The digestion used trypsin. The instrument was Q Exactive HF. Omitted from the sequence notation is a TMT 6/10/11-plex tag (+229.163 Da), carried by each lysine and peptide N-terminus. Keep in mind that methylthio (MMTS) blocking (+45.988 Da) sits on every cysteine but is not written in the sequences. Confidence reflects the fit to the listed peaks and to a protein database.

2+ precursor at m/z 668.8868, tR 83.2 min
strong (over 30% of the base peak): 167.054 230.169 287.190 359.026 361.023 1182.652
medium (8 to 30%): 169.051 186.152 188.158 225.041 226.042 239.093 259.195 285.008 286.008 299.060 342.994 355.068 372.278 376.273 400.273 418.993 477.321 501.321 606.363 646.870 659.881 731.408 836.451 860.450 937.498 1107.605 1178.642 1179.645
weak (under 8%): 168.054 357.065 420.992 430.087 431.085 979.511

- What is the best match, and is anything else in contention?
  {"GLTTEETK": "very strong, 99%"}

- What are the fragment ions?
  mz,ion
376.273,y1+ +K
477.321,y2+ +T
606.363,y3+ +E
836.451,y5+ +TE
937.498,y6+ +T
287.190,b1+ +G
400.273,b2+ +L
501.321,b3+ +T
731.408,b5+ +TE
860.450,b6+ +E
259.195,a1+
372.278,a2+
659.881,parent-H2O++
230.169,cleaved tag

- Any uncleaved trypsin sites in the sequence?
  No missed cleavages.

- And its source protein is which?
  Putative monooxygenase p33MONOX (P33monox, Q9DBN4, Mus musculus), residues 137 to 144; number of other genes with the same peptide: 3.